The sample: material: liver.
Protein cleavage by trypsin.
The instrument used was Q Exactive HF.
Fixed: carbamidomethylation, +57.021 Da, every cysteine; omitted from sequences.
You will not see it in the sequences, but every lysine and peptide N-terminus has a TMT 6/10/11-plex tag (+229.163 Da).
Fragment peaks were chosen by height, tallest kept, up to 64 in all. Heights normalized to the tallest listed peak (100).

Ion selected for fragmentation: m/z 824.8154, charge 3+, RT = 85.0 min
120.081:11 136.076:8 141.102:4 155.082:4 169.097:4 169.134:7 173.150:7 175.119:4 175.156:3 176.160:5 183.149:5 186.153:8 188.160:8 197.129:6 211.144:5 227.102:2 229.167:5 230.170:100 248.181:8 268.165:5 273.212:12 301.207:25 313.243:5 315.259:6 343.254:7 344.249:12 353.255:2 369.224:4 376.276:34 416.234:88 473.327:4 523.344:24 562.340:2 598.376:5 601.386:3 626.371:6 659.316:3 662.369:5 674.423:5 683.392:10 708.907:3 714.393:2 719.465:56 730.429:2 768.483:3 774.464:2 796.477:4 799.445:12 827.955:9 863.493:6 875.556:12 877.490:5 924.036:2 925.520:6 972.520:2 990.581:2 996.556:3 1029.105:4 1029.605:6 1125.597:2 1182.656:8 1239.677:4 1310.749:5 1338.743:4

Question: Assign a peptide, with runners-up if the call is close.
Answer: ADPLGLEAEKDGVPVFK
Certainty: firm, 99%

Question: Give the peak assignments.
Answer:
m/z 120.081: imm(F)
m/z 169.134: internal-VP-CO
m/z 183.149: internal-PL-CO
m/z 197.129: internal-VP
m/z 211.144: internal-PL
m/z 230.170: cleaved tag
m/z 268.165: internal-PLG
m/z 273.212: a1
m/z 301.207: b1
m/z 376.276: y1
m/z 416.234: b2
m/z 523.344: y2
m/z 598.376: a4
m/z 626.371: b4
m/z 674.423: y8++
m/z 683.392: b5
m/z 719.465: y4
m/z 730.429: y9-NH3++
m/z 768.483: a6
m/z 774.464: y10++
m/z 796.477: b6
m/z 799.445: b11++
m/z 827.955: b12++
m/z 875.556: y6
m/z 877.490: b13++
m/z 924.036: y13++
m/z 925.520: b7
m/z 990.581: y7
m/z 996.556: b8
m/z 1029.105: y15++
m/z 1029.605: y15++ 13C
m/z 1125.597: b9

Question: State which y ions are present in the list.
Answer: y1, y2, y4, y6, y7, y8, y10, y13 and y15.